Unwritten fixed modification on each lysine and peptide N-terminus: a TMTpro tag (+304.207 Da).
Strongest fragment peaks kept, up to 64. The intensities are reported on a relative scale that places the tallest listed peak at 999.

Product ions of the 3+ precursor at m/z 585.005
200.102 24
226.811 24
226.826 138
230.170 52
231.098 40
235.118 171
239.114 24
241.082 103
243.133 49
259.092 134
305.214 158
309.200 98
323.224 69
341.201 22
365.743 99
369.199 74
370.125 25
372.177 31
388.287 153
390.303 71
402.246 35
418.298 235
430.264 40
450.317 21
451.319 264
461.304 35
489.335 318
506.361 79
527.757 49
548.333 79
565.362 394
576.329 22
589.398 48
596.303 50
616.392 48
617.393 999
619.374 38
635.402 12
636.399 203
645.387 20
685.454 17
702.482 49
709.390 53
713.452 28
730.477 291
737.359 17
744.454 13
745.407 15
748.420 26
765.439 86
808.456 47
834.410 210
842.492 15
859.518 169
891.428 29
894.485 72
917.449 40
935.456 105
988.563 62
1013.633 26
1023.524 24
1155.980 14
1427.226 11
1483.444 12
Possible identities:
1. IAQIEEEANK - 99%
Molecular formula: C64[13C]14H131N15[15N]4O25 | Theoretical neutral mass: 1751.9915 Da | Intensity explained: 67% | Bonds covered: 9 of 9 | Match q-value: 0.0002 | Source protein: Ribonuclease Y 1 (rny1, Q6MNQ3) | Neutral mass: 1751.993 Da | Order not fixed by the main ion series: none
Peak identities:
  617.393 b3+
  565.362 y2+
  489.335 b2+
  730.477 b4+
  451.319 y1+
  418.298 b1+
  636.399 y3+
  859.518 b5+
  305.214 intact tag
  259.092 internal EE
  241.082 internal EE-H2O
  765.439 y4+
  548.333 y2-NH3+
  894.485 y5+
  390.303 a1+
  988.563 b6+
  243.133 internal IE
  702.482 a4+
  589.398 a3+
  231.098 internal EE-CO
  619.374 y3-NH3+
  372.177 internal IEE
  713.452 b4-NH3+
  748.420 y4-NH3+
  1023.524 y6+
  200.102 internal AQ
  842.492 b5-NH3+

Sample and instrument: Organism: Bdellovibrio bacteriovorus HD100. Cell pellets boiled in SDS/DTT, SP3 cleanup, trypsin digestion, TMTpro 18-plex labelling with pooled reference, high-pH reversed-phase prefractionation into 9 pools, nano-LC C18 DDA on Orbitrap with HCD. Protease used: trypsin. Acquisition was done on Orbitrap Fusion Lumos.